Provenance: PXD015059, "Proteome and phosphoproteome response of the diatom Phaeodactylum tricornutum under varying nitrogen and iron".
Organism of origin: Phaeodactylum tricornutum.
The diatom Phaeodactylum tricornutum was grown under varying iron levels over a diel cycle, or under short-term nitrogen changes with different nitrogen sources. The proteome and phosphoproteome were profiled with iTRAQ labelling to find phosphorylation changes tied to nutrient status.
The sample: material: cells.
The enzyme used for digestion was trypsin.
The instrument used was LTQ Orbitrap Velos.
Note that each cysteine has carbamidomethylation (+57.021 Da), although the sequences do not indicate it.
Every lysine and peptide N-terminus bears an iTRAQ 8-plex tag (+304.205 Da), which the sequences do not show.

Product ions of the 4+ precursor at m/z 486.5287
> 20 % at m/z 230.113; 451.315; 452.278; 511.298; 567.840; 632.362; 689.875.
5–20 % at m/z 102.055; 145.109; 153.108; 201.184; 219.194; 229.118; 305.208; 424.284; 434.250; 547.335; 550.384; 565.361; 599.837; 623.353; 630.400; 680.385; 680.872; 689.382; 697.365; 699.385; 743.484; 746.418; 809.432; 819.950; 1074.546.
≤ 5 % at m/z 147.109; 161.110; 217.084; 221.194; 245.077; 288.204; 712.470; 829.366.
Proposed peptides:
1) FLDEIDRAEVK, 99%
Elemental formula: C73[13C]14H143N21[15N]2O26
Error: -6.6 ppm
Explained intensity: 71%
Backbone bonds with an ion: 7 of 10
Protein match: NADP-dependent oxidoreductase domain-containing protein (PHATRDRAFT_42373, B7GDN9)
Location: 91-101
Organism: Phaeodactylum tricornutum
Neutral mass: 1942.086 Da
Assignments: y1+ 451.315, y2+ 550.384, y6++ 511.298, y7++ 567.840, y8++ 632.362, y9++ 689.875, y10++ 746.418, b1+ 452.278, b2+ 565.361, b3+ 680.385, b4+ 809.432, b9++ 697.365, y8-H2O++ 623.353, y9-H2O++ 680.872, a1+ 424.284, internal LD 229.118, internal DE 245.077, imm. E 102.055